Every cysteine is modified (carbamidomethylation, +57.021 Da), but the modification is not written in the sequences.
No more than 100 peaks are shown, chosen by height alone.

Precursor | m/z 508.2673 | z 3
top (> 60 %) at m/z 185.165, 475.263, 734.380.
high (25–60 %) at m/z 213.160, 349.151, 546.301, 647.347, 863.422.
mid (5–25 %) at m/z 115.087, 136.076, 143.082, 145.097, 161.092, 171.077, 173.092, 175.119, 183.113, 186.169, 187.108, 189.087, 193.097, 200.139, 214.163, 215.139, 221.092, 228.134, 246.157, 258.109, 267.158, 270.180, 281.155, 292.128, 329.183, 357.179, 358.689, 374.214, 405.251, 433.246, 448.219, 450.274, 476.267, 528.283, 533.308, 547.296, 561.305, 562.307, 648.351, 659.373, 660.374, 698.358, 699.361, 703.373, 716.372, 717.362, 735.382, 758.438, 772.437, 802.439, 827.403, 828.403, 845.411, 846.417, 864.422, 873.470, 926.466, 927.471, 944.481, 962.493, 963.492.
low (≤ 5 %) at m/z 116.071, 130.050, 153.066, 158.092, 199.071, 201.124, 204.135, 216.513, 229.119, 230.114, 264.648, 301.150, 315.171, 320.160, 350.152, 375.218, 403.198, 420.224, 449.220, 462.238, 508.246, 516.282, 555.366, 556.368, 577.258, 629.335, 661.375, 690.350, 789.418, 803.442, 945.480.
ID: IVGYQVESTATQAR - 0.99
Mods: none
Elemental formula: C65H107N19O23
Calculated mass: 1521.7787 Da
Error: +0.9 ppm
Fragment annotation: 136.076 is Imm-Y, 145.097 is int TA-CO, 158.092 is y1-NH3+, 161.092 is int ST-CO, 171.077 is int ST-H2O, 173.092 is int TA, 175.119 is y1+, 185.165 is a2+, 186.169 is a2+ M+1, 189.087 is int ST, 193.097 is int GY-CO, 200.139 is int QV-CO, 201.124 is int VE-CO, 213.160 is b2+, 214.163 is b2+ M+1, 221.092 is int GY, 228.134 is int QV, 229.119 is int VE, 230.114 is int TQ, 246.157 is y2+, 264.648 is y5-H2O++, 270.180 is b3+, 292.128 is int YQ, 301.150 is int ATQ, 315.171 is y6-H2O++, 320.160 is int VGY, 349.151 is int GYQ, 350.152 is int GYQ M+1, 357.179 is int QVE, 358.689 is y7-H2O++, 374.214 is y3+, 375.218 is y3+ M+1, 405.251 is a4+, 433.246 is b4+, 448.219 is int VGYQ, 449.220 is int VGYQ M+1, 475.263 is y4+, 476.267 is y4+ M+1, 533.308 is a5+, 546.301 is y5+, 561.305 is b5+, 562.307 is b5+ M+1, 629.335 is y6-H2O+, 647.347 is y6+, 648.351 is y6+ M+1, 716.372 is y7-H2O+, 734.380 is y7+, 735.382 is y7+ M+1, 789.418 is b7+, 845.411 is y8-H2O+, 846.417 is y8-H2O+ M+1, 863.422 is y8+, 864.422 is y8+ M+1, 944.481 is y9-H2O+, 945.480 is y9-H2O+ M+1, 962.493 is y9+, 963.492 is y9+ M+1

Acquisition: The sample originates from Frankia alni ACN14a. Experimental condition: strain: ACN14a. Cleavage enzyme: trypsin. Tandem mass spectra were obtained on Q Exactive.